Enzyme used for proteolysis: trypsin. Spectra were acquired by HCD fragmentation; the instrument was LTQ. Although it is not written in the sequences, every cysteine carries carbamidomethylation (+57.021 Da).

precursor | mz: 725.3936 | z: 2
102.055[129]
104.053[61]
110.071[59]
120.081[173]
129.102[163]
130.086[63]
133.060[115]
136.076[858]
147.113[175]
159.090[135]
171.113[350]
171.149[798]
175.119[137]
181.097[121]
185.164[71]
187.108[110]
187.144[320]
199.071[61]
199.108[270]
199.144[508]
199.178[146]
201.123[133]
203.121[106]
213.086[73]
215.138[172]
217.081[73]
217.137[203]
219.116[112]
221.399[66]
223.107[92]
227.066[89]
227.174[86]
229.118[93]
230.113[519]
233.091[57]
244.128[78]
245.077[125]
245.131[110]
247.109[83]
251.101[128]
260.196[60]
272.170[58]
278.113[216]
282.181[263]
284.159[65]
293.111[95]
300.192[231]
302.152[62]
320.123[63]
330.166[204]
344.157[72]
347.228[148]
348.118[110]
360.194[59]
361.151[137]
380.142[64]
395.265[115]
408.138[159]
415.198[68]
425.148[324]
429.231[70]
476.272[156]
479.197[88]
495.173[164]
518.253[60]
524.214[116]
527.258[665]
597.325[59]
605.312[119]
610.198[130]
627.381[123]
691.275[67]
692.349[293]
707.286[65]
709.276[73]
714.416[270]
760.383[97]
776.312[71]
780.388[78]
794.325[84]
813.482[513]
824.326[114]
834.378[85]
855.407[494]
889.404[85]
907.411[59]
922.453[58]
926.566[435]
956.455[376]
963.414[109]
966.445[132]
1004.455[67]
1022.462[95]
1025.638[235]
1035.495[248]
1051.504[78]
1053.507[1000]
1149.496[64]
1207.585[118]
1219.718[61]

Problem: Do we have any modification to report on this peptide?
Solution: Yes, report oxidation on M3.

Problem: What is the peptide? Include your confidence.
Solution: YNM[Oxidation]VIVSPILER (prob. 99%)

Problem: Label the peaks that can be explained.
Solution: 102.055 -> immonium E; 104.053 -> immonium M; 136.076 -> immonium Y; 175.119 -> y1; 278.113 -> b2; 361.151 -> b3-CH4SO; 425.148 -> b3; 524.214 -> b4; 627.381 -> y5; 714.416 -> y6; 813.482 -> y7; 926.566 -> y8; 1025.638 -> y9
Likely also present: VVTIDSYEDVPTYSEESLK/3 at m/z 725.35, with 147.113 -> y1; 199.144 -> b2; 260.196 -> y2; 300.192 -> b3; 347.228 -> y3; 476.272 -> y4; 605.312 -> y5; 692.349 -> y6; 855.407 -> y7; 956.455 -> y8; 1022.462 -> b9; 1053.507 -> y9